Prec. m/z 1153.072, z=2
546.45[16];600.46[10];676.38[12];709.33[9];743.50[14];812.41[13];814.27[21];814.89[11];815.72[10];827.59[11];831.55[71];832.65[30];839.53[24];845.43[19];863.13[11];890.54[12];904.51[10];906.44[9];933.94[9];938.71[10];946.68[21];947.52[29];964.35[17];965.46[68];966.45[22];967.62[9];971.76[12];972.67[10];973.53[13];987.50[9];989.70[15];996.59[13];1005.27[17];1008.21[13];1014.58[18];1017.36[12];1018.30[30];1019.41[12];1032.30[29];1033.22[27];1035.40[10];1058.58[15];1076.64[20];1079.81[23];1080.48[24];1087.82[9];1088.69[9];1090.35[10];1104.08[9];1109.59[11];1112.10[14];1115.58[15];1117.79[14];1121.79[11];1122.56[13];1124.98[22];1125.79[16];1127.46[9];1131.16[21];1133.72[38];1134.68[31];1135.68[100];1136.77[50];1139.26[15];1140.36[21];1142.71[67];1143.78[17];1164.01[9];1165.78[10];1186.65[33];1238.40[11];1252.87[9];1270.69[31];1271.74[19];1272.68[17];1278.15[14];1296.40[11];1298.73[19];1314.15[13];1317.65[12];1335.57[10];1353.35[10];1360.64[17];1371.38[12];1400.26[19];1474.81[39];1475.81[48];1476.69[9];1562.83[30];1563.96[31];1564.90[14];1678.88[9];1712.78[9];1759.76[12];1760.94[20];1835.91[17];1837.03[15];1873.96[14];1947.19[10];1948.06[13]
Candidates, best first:
#1 NQVQGTDYEKPVDTAINAVDK (prob. 0.99)
PTMs: none; Formula: C98H157N27O37; Monoisotopic mass: 2304.1234 Da; Explained intensity: 28%; Bonds covered: 11 of 20; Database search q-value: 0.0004
Ions assigned: 546.45 = y5+, 600.46 = a6+, 743.50 = b7+, 831.55 = y8+, 832.65 = y8+ iso1, 839.53 = y15++, 906.44 = b8+, 946.68 = y9+, 1032.30 = y19++, 1035.40 = b9+, 1142.71 = y11+, 1143.78 = y11+ iso1, 1270.69 = y12+, 1271.74 = y12+ iso1, 1474.81 = b13+, 1562.83 = y14+, 1563.96 = y14+ iso1, 1760.94 = y16-H2O+, 1835.91 = y17+, 1837.03 = y17+ iso1, 1873.96 = b17+

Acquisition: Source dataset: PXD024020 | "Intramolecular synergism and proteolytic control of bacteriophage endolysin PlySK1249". Species listed for the study: Streptococcus agalactiae FSL S3-026 and Streptococcus dysgalactiae subsp. equisimilis SK1249. Digestion protease: trypsin. Fragment tolerance: 0.5 m/z.